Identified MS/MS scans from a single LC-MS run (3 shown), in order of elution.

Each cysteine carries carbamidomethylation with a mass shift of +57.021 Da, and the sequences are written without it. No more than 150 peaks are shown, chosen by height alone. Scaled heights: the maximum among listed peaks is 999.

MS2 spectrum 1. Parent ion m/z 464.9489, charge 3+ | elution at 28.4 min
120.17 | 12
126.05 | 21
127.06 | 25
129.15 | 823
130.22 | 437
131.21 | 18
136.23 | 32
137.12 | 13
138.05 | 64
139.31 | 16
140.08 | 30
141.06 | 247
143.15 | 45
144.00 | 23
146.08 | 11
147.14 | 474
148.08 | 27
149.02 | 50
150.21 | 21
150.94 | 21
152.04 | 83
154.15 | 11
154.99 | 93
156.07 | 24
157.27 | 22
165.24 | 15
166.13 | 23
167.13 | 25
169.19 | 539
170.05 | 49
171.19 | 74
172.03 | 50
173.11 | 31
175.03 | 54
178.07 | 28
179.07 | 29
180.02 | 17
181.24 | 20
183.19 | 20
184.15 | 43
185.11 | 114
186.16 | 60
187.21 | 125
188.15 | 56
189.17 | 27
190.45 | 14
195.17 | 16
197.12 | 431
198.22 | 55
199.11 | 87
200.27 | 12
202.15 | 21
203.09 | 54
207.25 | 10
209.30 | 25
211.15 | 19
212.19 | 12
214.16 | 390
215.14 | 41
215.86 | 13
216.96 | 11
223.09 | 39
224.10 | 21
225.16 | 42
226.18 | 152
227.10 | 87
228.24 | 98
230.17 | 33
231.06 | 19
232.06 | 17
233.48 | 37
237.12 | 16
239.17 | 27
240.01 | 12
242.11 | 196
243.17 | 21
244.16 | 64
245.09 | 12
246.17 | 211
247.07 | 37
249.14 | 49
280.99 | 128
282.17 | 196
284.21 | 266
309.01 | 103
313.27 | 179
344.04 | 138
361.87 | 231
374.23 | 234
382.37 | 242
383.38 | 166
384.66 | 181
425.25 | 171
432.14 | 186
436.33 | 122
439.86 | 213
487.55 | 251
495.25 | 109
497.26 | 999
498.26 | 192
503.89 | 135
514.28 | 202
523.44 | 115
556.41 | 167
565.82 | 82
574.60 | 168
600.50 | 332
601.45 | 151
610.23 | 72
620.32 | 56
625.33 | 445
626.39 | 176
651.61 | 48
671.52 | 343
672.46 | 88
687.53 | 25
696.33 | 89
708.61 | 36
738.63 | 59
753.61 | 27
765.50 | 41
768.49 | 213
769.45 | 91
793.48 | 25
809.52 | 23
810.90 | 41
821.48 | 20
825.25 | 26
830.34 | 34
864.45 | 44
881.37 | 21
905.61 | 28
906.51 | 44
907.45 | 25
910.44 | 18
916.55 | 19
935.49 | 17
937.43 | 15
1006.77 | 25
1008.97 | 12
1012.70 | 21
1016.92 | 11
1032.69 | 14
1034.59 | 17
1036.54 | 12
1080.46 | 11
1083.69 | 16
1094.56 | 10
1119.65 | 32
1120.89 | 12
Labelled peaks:
147.14  y1 +K
246.17  y2 +V
374.23  y4 +GA
600.50  y6 +LL
671.52  y7 +A
768.49  y8 +P
384.66  y8^2
214.16  b2 +GR
382.37  b4 +PA
497.26  b5 +D
625.33  b6 +K
313.27  b6^2
793.48  b8 +PA
906.51  b9 +L
574.60  b12^2 +LGA
129.15  y1-18
228.24  y2-18
197.12  b2-17
361.87  b7^2 or y11^3
565.82  b12-17^2 or b12-18^2
498.26  b5 isotope
601.45  y6 isotope
626.39  b6 isotope
672.46  y7 isotope
769.45  y8 isotope
907.45  b9 isotope
Candidates:
* GRPADKPALLGAVK, 99%
Modifications: none
Matched intensity: 47%
Order taken from the database: G1-R2, P3-A4, G11-A12

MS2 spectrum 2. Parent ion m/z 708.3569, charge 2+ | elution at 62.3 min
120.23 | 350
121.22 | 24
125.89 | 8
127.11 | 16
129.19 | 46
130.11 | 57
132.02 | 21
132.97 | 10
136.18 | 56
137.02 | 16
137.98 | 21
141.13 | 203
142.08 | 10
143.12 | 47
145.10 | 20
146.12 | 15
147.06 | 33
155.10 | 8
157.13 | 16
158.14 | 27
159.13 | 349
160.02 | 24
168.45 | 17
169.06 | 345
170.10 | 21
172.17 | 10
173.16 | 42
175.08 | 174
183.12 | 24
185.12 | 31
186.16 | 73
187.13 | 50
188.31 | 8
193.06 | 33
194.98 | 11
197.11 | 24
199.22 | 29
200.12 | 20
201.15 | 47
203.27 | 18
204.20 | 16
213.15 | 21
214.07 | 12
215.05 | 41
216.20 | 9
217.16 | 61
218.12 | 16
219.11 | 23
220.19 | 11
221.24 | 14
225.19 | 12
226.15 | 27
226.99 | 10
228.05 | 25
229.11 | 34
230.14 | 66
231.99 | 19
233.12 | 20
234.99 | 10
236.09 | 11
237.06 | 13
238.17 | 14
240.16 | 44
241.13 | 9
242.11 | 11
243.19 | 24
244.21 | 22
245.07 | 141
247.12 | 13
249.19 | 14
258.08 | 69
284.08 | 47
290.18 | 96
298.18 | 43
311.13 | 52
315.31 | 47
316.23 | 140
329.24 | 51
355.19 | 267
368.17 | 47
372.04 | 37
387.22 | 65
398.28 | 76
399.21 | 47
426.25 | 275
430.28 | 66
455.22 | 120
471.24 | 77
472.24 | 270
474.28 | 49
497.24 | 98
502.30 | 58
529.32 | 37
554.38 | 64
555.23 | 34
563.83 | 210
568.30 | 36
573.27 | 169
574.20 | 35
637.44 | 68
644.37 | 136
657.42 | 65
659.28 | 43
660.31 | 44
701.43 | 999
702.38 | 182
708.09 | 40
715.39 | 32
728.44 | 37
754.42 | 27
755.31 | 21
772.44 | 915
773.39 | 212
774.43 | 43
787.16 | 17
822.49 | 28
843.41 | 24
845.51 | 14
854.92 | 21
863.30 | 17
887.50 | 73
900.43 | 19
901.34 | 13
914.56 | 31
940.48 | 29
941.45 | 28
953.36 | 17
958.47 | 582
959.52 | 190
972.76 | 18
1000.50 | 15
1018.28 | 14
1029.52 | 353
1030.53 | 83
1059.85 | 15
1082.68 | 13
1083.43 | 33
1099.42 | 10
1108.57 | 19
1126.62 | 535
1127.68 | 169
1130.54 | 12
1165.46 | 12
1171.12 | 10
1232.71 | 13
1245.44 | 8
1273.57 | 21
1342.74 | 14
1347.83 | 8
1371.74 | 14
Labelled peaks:
175.08  y1 +R
472.24  y4 +PAE
573.27  y5 +T
701.43  y7 +GA
772.44  y8 +A
958.47  y9 +W
1029.52  y10 +A
1126.62  y11 +P
563.83  y11^2
1273.57  y12 +F
143.12  b2 +AA
290.18  b3 +F
387.22  b4 +P
715.39  b7 +AWA
843.41  b9 +GA
158.14  y1-17
455.22  y4-17
940.48  y9-18
430.28  a5
644.37  y6 or b6
120.23  imm(F)
159.13  imm(W)
574.20  y5 isotope
702.38  y7 isotope
773.39  y8 isotope
959.52  y9 isotope
1030.53  y10 isotope
1127.68  y11 isotope
Candidates:
* AAFPAWAGATPAER, 99%
Modifications: none
Matched intensity: 58%
Order taken from the database: G8-A9, P11-E13

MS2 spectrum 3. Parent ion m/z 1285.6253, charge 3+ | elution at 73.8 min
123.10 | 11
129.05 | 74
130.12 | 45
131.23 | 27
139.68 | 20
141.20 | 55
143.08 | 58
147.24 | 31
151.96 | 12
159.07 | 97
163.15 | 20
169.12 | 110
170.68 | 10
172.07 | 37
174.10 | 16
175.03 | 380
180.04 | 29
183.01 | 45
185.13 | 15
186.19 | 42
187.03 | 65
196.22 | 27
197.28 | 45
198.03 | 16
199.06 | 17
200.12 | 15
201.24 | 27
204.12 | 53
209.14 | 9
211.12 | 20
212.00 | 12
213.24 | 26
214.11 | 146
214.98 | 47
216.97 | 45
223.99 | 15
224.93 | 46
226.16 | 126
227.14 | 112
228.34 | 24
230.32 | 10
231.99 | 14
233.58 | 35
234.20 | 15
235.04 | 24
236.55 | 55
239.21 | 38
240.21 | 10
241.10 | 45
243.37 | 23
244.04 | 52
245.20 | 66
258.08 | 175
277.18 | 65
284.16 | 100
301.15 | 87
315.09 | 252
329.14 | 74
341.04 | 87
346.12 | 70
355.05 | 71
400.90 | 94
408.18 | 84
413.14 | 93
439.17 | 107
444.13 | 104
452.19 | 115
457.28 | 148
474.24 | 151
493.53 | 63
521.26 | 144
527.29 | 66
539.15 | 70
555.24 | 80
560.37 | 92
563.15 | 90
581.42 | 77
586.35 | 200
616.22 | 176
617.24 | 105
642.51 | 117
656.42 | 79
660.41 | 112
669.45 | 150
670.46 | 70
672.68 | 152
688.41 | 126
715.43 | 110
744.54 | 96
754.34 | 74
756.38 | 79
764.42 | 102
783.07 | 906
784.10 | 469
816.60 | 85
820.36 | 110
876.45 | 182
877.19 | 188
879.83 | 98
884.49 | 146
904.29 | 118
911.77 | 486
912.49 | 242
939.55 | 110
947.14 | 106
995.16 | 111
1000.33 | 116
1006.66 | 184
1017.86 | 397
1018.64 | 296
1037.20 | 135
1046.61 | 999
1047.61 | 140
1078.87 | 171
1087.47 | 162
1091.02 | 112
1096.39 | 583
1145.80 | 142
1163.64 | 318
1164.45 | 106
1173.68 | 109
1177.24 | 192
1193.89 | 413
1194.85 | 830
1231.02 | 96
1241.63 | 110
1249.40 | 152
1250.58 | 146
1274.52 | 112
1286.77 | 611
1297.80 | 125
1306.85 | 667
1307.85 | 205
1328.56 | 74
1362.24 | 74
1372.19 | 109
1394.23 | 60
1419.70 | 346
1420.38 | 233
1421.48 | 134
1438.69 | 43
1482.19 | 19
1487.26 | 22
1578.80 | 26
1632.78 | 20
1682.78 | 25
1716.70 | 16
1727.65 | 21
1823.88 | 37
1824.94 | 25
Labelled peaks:
175.03  y1 +R
560.37  y6
783.07  y15^2
1193.89  y24^2
1419.70  y28^2
1091.02  y32^3
143.08  b2 +AA
214.11  b3 +A
329.14  b4 +D
457.28  b5 +Q
586.35  b6 +E
245.20  y2-17
196.22  b3-18
439.17  b5-18
669.45  b7-18
186.19  a3
911.77  y18^2 or b18^2
1017.86  y20^2 or b20^2
670.46  b7-18 isotope
Candidates:
* AAADQETDTDPEPQPVVGPDAADHRPTVMLLGGGALSR, 90%
Modifications: none
Matched intensity: 22%
Order taken from the database: T7-D10, P11-Q14, P15-D23, H24-G32, G33-S37

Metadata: Source organism: Mycolicibacterium smegmatis. Recorded for this sample: material: whole cells; medium: Middlebrook 7H9; time: mid-exponential phase (OD600 0.8); genotype: wild type. The peptides result from digestion with trypsin. Instrument for these spectra: Orbitrap Fusion. Fragments were measured at unit resolution, so match them within 0.5 m/z.